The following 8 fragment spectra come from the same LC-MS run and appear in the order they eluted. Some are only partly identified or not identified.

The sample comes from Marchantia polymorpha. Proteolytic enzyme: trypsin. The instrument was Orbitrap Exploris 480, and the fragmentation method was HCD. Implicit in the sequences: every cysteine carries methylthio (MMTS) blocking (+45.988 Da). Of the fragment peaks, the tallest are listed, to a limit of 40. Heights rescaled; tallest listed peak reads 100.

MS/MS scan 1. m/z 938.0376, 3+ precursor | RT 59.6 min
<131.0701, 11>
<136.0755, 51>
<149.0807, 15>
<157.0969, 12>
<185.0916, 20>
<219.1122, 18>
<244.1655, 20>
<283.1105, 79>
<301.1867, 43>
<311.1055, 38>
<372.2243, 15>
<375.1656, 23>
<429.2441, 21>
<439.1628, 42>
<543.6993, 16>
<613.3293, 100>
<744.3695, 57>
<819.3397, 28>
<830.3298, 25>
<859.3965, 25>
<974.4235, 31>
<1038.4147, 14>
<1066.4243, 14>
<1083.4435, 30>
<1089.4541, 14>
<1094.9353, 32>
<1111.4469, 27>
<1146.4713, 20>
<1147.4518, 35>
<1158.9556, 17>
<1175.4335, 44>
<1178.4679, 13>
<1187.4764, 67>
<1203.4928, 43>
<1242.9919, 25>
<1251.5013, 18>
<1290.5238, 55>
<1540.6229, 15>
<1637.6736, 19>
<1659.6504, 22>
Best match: M(+15.99)YQGGAGGAEGSAPSYSGGDDDMPSGAGPK + a sodium ion in place of a proton (+21.982 Da) (site open) - good, 90%
Organism: Marchantia polymorpha
Ion assignments:
<131.0701, 11> "?"
<136.0755, 51> "Y immonium"
<149.0807, 15> "?"
<157.0969, 12> "int PS-CO"
<185.0916, 20> "int PS"
<219.1122, 18> "?"
<244.1655, 20> "y2"
<283.1105, 79> "a2"
<301.1867, 43> "y3"
<311.1055, 38> "b2"
<372.2243, 15> "y4"
<375.1656, 23> "b3-CH4SO"
<429.2441, 21> "y5"
<439.1628, 42> "b3"
<543.6993, 16> "?"
<613.3293, 100> "y7"
<744.3695, 57> "y8"
<819.3397, 28> "y17++"
<830.3298, 25> "?"
<859.3965, 25> "y9"
<974.4235, 31> "y10"
<1038.4147, 14> "?"
<1066.4243, 14> "y23++"
<1083.4435, 30> "?"
<1089.4541, 14> "y11"
<1094.9353, 32> "y24++"
<1111.4469, 27> "b13-CH4SO"
<1146.4713, 20> "y12"
<1147.4518, 35> "?"
<1158.9556, 17> "y26++"
<1175.4335, 44> "b13"
<1178.4679, 13> "y27-H2O++"
<1187.4764, 67> "y27++"
<1203.4928, 43> "y13"
<1242.9919, 25> "y28-NH3++"
<1251.5013, 18> "y28++"
<1290.5238, 55> "y14"
<1540.6229, 15> "y16"
<1637.6736, 19> "y17"
<1659.6504, 22> "?"

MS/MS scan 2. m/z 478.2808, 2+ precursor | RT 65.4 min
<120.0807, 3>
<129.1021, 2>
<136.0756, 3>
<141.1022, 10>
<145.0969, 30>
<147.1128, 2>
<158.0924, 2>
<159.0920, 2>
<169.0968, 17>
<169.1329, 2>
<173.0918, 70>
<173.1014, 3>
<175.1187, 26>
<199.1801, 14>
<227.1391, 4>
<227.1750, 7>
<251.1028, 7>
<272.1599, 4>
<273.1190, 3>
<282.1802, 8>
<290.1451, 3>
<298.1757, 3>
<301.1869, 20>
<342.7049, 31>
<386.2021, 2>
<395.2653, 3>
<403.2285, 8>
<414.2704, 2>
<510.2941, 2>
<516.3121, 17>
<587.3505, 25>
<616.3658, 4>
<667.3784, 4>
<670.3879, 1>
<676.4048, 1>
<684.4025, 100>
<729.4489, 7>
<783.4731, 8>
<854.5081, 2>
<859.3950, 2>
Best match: TAVPAILDR - firm, 99%
Elemental formula: C42H74N12O13; Calculated mass: 954.5498 Da
Ion assignments:
<120.0807, 3> "?"
<129.1021, 2> "?"
<136.0756, 3> "?"
<141.1022, 10> "int PA-CO"
<145.0969, 30> "a2"
<147.1128, 2> "?"
<158.0924, 2> "y1-NH3"
<159.0920, 2> "?"
<169.0968, 17> "int PA"
<169.1329, 2> "?"
<173.0918, 70> "b2"
<173.1014, 3> "?"
<175.1187, 26> "y1"
<199.1801, 14> "int IL-CO"
<227.1391, 4> "?"
<227.1750, 7> "int IL"
<251.1028, 7> "?"
<272.1599, 4> "b3"
<273.1190, 3> "y2-NH3"
<282.1802, 8> "int PAI"
<290.1451, 3> "y2"
<298.1757, 3> "?"
<301.1869, 20> "?"
<342.7049, 31> "y6++"
<386.2021, 2> "y3-NH3"
<395.2653, 3> "int PAIL"
<403.2285, 8> "y3"
<414.2704, 2> "?"
<510.2941, 2> "int PAILD"
<516.3121, 17> "y4"
<587.3505, 25> "y5"
<616.3658, 4> "?"
<667.3784, 4> "y6-NH3"
<670.3879, 1> "?"
<676.4048, 1> "?"
<684.4025, 100> "y6"
<729.4489, 7> "?"
<783.4731, 8> "y7"
<854.5081, 2> "y8"
<859.3950, 2> "?"

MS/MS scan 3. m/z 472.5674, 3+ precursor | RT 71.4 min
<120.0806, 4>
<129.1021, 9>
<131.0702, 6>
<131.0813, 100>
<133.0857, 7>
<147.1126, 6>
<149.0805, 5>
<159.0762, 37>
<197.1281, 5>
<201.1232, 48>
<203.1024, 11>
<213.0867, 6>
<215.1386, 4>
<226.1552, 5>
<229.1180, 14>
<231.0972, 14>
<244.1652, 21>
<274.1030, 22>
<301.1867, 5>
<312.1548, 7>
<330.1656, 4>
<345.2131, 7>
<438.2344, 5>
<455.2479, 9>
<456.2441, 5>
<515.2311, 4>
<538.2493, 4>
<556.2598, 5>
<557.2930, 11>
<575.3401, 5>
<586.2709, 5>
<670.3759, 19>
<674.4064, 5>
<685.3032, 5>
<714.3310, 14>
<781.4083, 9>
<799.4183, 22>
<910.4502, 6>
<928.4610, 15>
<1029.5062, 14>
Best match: SADLTEELTE(-18.01)TPK - fair, 75%; SADLTEELTET(-18.01)PK - speculative, 10%; SADLTEELT(-18.01)ETPK - speculative, 5%
Ion assignments (top candidate):
<120.0806, 4> "?"
<129.1021, 9> "y1-H2O"
<131.0702, 6> "?"
<131.0813, 100> "a2"
<133.0857, 7> "?"
<147.1126, 6> "y1"
<149.0805, 5> "?"
<159.0762, 37> "b2"
<197.1281, 5> "int LT-H2O"
<201.1232, 48> "int DL-CO"
<203.1024, 11> "int TE-CO"
<213.0867, 6> "int TE(-18.01)"
<215.1386, 4> "int LT"
<226.1552, 5> "y2-H2O"
<229.1180, 14> "int DL"
<231.0972, 14> "int TE"
<244.1652, 21> "y2"
<274.1030, 22> "b3"
<301.1867, 5> "?"
<312.1548, 7> "int DLT-H2O"
<330.1656, 4> "int DLT"
<345.2131, 7> "y3"
<438.2344, 5> "y4-H2O"
<455.2479, 9> "?"
<456.2441, 5> "y4"
<515.2311, 4> "?"
<538.2493, 4> "?"
<556.2598, 5> "?"
<557.2930, 11> "y5"
<575.3401, 5> "?"
<586.2709, 5> "?"
<670.3759, 19> "y6"
<674.4064, 5> "?"
<685.3032, 5> "?"
<714.3310, 14> "?"
<781.4083, 9> "y7-H2O"
<799.4183, 22> "y7"
<910.4502, 6> "y8-H2O"
<928.4610, 15> "y8"
<1029.5062, 14> "y9"

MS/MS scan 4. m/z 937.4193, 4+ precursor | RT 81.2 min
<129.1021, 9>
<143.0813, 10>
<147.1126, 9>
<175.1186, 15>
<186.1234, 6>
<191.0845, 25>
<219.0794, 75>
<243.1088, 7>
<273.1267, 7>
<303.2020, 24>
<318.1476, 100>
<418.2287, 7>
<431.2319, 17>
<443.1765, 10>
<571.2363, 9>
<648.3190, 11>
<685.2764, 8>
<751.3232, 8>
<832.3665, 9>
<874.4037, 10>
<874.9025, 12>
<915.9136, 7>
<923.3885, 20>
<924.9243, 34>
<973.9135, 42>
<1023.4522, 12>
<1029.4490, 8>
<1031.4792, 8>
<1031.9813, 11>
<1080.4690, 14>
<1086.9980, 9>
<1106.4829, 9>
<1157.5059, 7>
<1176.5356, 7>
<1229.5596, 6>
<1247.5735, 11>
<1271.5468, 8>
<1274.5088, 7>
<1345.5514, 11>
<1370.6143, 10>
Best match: SMVLPSEEQNSSGLQNVTGGTEGVASEKS(+79.97)DTEDGVK - fair, 70%; SMVLPSEEQNSSGLQNVTGGTEGVAS(+79.97)EKSDTEDGVK - speculative, 15%
Organism: Marchantia polymorpha
Ion assignments (top candidate):
<129.1021, 9> "y1-H2O"
<143.0813, 10> "?"
<147.1126, 9> "y1"
<175.1186, 15> "?"
<186.1234, 6> "?"
<191.0845, 25> "a2"
<219.0794, 75> "b2"
<243.1088, 7> "int QN"
<273.1267, 7> "?"
<303.2020, 24> "y3"
<318.1476, 100> "b3"
<418.2287, 7> "y4"
<431.2319, 17> "b4"
<443.1765, 10> "int PSEE"
<571.2363, 9> "int PSEEQ"
<648.3190, 11> "y6"
<685.2764, 8> "int PSEEQN"
<751.3232, 8> "y14++"
<832.3665, 9> "y8-H3PO4"
<874.4037, 10> "y18-H3PO4++"
<874.9025, 12> "y18-H3PO4++ isotope"
<915.9136, 7> "?"
<923.3885, 20> "y18++"
<924.9243, 34> "y19-H3PO4++"
<973.9135, 42> "y19++"
<1023.4522, 12> "y20++"
<1029.4490, 8> "?"
<1031.4792, 8> "y21-H3PO4++"
<1031.9813, 11> "y21-H3PO4++ isotope"
<1080.4690, 14> "y21++"
<1086.9980, 9> "?"
<1106.4829, 9> "?"
<1157.5059, 7> "?"
<1176.5356, 7> "y11-H3PO4"
<1229.5596, 6> "y24++"
<1247.5735, 11> "y12-H3PO4"
<1271.5468, 8> "b12-H2O"
<1274.5088, 7> "y11"
<1345.5514, 11> "y12"
<1370.6143, 10> "?"

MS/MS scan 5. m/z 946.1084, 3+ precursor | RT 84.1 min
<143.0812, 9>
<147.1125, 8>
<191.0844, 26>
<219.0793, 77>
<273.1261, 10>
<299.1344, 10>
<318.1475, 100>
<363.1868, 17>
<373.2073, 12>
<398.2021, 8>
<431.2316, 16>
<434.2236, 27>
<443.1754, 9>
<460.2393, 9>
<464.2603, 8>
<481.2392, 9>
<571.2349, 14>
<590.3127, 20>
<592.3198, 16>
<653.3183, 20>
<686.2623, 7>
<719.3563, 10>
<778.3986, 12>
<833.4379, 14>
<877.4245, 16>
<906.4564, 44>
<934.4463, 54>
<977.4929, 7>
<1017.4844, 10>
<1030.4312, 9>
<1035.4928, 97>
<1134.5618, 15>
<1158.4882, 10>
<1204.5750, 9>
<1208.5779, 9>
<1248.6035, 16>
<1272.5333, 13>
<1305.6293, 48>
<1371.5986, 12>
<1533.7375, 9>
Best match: SMVLPSEEQN(+0.98)SSGLQNVTGGTEGVASEK - fair, 65%; SMVLPSEEQ(+0.98)NSSGLQNVTGGTEGVASEK - speculative, 10%
Ion assignments (top candidate):
<143.0812, 9> "?"
<147.1125, 8> "y1"
<191.0844, 26> "a2"
<219.0793, 77> "b2"
<273.1261, 10> "?"
<299.1344, 10> "?"
<318.1475, 100> "b3"
<363.1868, 17> "y3"
<373.2073, 12> "?"
<398.2021, 8> "?"
<431.2316, 16> "b4"
<434.2236, 27> "y4"
<443.1754, 9> "int PSEE"
<460.2393, 9> "?"
<464.2603, 8> "?"
<481.2392, 9> "?"
<571.2349, 14> "int PSEEQ"
<590.3127, 20> "y6"
<592.3198, 16> "?"
<653.3183, 20> "?"
<686.2623, 7> "int PSEEQN(+0.98)"
<719.3563, 10> "y7"
<778.3986, 12> "?"
<833.4379, 14> "?"
<877.4245, 16> "y9"
<906.4564, 44> "?"
<934.4463, 54> "y10"
<977.4929, 7> "?"
<1017.4844, 10> "y11-H2O"
<1030.4312, 9> "?"
<1035.4928, 97> "y11"
<1134.5618, 15> "y12"
<1158.4882, 10> "?"
<1204.5750, 9> "?"
<1208.5779, 9> "?"
<1248.6035, 16> "y13"
<1272.5333, 13> "b12-H2O"
<1305.6293, 48> "?"
<1371.5986, 12> "?"
<1533.7375, 9> "?"

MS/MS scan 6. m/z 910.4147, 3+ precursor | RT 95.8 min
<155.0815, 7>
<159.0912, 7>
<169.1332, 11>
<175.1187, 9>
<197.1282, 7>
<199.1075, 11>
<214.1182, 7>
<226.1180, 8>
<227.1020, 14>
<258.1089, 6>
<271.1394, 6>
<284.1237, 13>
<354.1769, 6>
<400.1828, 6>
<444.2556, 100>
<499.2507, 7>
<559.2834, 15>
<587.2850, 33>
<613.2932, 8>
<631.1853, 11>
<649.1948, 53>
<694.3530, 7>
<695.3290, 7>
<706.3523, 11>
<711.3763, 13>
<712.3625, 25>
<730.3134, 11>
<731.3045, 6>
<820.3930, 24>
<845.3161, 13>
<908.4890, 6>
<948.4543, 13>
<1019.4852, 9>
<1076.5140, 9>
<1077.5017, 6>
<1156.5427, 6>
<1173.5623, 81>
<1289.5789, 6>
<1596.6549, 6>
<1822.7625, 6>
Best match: AAQQ(+0.98)VNVPVPEGCTDPGAQNFDPTAR - good, 90%; AAQ(+0.98)QVNVPVPEGCTDPGAQNFDPTAR - speculative, 5%
Elemental formula: C114H177N33O41S2; Calculated mass: 2728.2221 Da; Organism: Marchantia polymorpha
Ion assignments (top candidate):
<155.0815, 7> "int PG"
<159.0912, 7> "?"
<169.1332, 11> "int VP-CO"
<175.1187, 9> "y1"
<197.1282, 7> "int VP"
<199.1075, 11> "int PT"
<214.1182, 7> "y4-NH3++"
<226.1180, 8> "int PGA"
<227.1020, 14> "int PE"
<258.1089, 6> "int QQ(+0.98)"
<271.1394, 6> "b3"
<284.1237, 13> "int PEG"
<354.1769, 6> "int PGAQ"
<400.1828, 6> "b4"
<444.2556, 100> "y4"
<499.2507, 7> "b5"
<559.2834, 15> "y5"
<587.2850, 33> "y11++"
<613.2932, 8> "b6"
<631.1853, 11> "?"
<649.1948, 53> "int PEGCTD"
<694.3530, 7> "b7-H2O"
<695.3290, 7> "y13++"
<706.3523, 11> "y6"
<711.3763, 13> "?"
<712.3625, 25> "b7"
<730.3134, 11> "?"
<731.3045, 6> "?"
<820.3930, 24> "y7"
<845.3161, 13> "?"
<908.4890, 6> "b9"
<948.4543, 13> "y8"
<1019.4852, 9> "y9"
<1076.5140, 9> "y10"
<1077.5017, 6> "?"
<1156.5427, 6> "y11-NH3"
<1173.5623, 81> "y11"
<1289.5789, 6> "?"
<1596.6549, 6> "?"
<1822.7625, 6> "?"

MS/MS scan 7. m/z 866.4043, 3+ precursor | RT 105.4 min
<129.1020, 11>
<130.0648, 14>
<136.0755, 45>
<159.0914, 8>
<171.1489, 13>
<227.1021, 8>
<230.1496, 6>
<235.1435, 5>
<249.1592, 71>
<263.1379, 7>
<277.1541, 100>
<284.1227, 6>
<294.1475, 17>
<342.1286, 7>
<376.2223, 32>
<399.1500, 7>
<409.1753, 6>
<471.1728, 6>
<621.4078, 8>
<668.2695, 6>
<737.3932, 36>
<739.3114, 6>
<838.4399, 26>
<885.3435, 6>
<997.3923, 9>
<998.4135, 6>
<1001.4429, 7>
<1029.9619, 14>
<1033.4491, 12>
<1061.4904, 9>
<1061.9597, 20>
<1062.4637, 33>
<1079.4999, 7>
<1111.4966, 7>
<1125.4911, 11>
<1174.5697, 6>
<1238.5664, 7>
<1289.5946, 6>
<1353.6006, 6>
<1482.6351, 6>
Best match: LYVVGPEDELEDIKEEAMQDM(+15.99)K - firm, 99%
Elemental formula: C111H177N25O42S2; Calculated mass: 2596.1924 Da
Ion assignments:
<129.1020, 11> "y1-H2O"
<130.0648, 14> "?"
<136.0755, 45> "Y immonium"
<159.0914, 8> "?"
<171.1489, 13> "?"
<227.1021, 8> "int PE"
<230.1496, 6> "y2-CH4SO"
<235.1435, 5> "int YV-CO"
<249.1592, 71> "a2"
<263.1379, 7> "int YV"
<277.1541, 100> "b2"
<284.1227, 6> "int GPE"
<294.1475, 17> "y2"
<342.1286, 7> "int PED"
<376.2223, 32> "b3"
<399.1500, 7> "int GPED"
<409.1753, 6> "y3"
<471.1728, 6> "int PEDE"
<621.4078, 8> "?"
<668.2695, 6> "y5"
<737.3932, 36> "?"
<739.3114, 6> "y6"
<838.4399, 26> "?"
<885.3435, 6> "?"
<997.3923, 9> "y8"
<998.4135, 6> "?"
<1001.4429, 7> "y17-CH4SO++"
<1029.9619, 14> "y18-CH4SO++"
<1033.4491, 12> "y17++"
<1061.4904, 9> "y9-CH4SO"
<1061.9597, 20> "y18++"
<1062.4637, 33> "y18++ isotope"
<1079.4999, 7> "y19-CH4SO++"
<1111.4966, 7> "y19++"
<1125.4911, 11> "y9"
<1174.5697, 6> "y10-CH4SO"
<1238.5664, 7> "y10"
<1289.5946, 6> "y11-CH4SO"
<1353.6006, 6> "y11"
<1482.6351, 6> "y12"

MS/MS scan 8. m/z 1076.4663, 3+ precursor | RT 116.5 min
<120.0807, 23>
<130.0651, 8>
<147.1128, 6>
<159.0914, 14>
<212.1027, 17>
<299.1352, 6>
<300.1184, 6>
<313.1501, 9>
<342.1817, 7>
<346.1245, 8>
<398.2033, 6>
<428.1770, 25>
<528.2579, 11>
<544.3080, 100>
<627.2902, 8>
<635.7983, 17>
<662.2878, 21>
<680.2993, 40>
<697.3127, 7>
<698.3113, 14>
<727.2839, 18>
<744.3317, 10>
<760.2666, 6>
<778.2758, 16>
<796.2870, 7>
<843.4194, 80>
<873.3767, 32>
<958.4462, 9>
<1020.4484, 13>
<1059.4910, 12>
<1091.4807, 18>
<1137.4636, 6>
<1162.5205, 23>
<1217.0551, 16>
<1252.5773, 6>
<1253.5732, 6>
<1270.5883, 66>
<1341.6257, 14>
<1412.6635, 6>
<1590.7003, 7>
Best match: GTSS(+79.97)PNTAPPFWSEEFAAPNTDPSDPSNVK - fair, 70%; GTS(+79.97)SPNTAPPFWSEEFAAPNTDPSDPSNVK - speculative, 15%
Ion assignments (top candidate):
<120.0807, 23> "F immonium"
<130.0651, 8> "?"
<147.1128, 6> "y1"
<159.0914, 14> "W immonium"
<212.1027, 17> "int PN"
<299.1352, 6> "int PSN"
<300.1184, 6> "int DPS"
<313.1501, 9> "int PNT"
<342.1817, 7> "int PPF"
<346.1245, 8> "int SEE"
<398.2033, 6> "int PSNV"
<428.1770, 25> "int PNTD"
<528.2579, 11> "int PPFW"
<544.3080, 100> "y5"
<627.2902, 8> "y12-NH3++"
<635.7983, 17> "y12++"
<662.2878, 21> "?"
<680.2993, 40> "?"
<697.3127, 7> "?"
<698.3113, 14> "b8-H3PO4"
<727.2839, 18> "?"
<744.3317, 10> "int PPFWSE"
<760.2666, 6> "?"
<778.2758, 16> "b8-H2O"
<796.2870, 7> "b8"
<843.4194, 80> "y8"
<873.3767, 32> "?"
<958.4462, 9> "y9"
<1020.4484, 13> "?"
<1059.4910, 12> "y10"
<1091.4807, 18> "?"
<1137.4636, 6> "b11"
<1162.5205, 23> "?"
<1217.0551, 16> "?"
<1252.5773, 6> "y12-H2O"
<1253.5732, 6> "y12-NH3"
<1270.5883, 66> "y12"
<1341.6257, 14> "y13"
<1412.6635, 6> "y14"
<1590.7003, 7> "?"